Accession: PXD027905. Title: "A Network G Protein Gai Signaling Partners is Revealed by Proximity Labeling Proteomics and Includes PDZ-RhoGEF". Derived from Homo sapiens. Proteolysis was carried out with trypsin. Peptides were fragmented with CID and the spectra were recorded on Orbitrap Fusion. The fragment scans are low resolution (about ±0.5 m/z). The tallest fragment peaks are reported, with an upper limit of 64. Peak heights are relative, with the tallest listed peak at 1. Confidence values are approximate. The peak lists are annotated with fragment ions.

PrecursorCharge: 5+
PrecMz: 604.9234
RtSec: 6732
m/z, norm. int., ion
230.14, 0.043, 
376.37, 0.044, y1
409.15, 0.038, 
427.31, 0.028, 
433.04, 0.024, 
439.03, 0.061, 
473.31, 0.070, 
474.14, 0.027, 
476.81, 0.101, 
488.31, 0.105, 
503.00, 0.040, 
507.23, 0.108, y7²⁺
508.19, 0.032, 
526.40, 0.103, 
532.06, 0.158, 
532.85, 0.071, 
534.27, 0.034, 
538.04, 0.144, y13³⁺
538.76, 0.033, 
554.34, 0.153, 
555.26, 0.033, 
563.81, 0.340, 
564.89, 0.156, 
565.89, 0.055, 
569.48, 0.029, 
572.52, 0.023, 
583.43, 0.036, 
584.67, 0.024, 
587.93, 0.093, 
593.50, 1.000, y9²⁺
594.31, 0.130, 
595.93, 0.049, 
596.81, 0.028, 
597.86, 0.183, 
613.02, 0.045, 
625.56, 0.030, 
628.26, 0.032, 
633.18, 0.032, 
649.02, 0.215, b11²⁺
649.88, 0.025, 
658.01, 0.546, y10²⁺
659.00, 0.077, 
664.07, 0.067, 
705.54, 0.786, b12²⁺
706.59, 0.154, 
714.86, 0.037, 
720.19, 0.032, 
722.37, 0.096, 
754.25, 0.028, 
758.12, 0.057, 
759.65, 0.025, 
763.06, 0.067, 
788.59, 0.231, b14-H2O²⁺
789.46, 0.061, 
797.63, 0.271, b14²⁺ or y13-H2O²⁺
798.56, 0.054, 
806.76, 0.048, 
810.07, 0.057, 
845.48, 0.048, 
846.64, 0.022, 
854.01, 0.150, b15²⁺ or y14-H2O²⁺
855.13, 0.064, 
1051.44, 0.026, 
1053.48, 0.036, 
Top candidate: (tmt)-MEGGGAEVHAQLPSLEGDLRGPDVK(tmt)
Posterior probability: 90%
Formula: C124[13C]8H216N34[15N]2O42S
Precursor mass error: +0.1 ppm
Cleavages seen: 6 of 24
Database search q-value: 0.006
From protein: Neuroblast differentiation-associated protein AHNAK (AHNAK, Q09666)
Measured neutral mass: 3019.581 Da
Residues the ladder does not order: M1-Q11, P13-L15, G17-D18, L19-V24